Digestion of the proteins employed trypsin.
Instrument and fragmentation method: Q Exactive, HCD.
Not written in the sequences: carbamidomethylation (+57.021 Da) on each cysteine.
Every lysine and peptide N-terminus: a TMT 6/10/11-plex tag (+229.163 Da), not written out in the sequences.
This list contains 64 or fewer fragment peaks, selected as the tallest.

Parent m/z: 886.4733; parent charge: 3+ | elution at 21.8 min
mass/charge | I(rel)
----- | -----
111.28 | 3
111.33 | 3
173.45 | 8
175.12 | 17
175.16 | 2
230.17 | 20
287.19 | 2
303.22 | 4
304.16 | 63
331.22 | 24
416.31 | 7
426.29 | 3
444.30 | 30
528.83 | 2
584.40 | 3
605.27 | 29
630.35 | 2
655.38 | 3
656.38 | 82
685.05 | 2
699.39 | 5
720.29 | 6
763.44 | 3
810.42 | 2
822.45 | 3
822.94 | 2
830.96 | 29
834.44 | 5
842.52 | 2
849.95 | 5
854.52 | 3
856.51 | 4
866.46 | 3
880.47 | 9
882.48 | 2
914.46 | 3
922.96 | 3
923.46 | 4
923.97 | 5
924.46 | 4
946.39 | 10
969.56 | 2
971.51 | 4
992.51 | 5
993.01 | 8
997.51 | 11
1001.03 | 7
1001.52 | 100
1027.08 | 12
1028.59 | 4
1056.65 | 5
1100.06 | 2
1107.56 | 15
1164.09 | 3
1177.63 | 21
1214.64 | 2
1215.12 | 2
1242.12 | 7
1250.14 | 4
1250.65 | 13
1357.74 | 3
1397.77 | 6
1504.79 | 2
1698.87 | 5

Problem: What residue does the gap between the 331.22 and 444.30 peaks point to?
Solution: The peaks are 113.08 apart, matching leucine or isoleucine (L/I) with residue mass 113.08.

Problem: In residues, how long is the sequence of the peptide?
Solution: A total of 16 residues.

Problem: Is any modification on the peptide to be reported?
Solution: No reportable modification.

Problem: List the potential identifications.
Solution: TIPDPEDKKPEDWDER (prob. 99%)

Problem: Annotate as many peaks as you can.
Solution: y1 175.12, intact tag 230.17, a1 303.22, y2 304.16, b1 331.22, a2 416.31, b2-H2O 426.29, b2 444.30, y4 605.27, b4 656.38, y5 720.29, y9-NH3(2+) 822.45, y9(2+) 830.96, b9(2+) 856.51, p-H2O(3+) 880.47, b6 882.48, y7 946.39, b11(2+) 969.56, y12-H2O(2+) 992.51, y12-NH3(2+) 993.01, b7 997.51, y12(2+) 1001.52, b12(2+) 1027.08, internal PEDKK 1056.65, y14(2+) 1107.56, y15(2+) 1164.09, b14(2+) 1177.63

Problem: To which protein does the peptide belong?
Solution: Calnexin homolog 1 (CNX1, P29402), residues 222 to 237 (other genes whose proteins hold it: 5).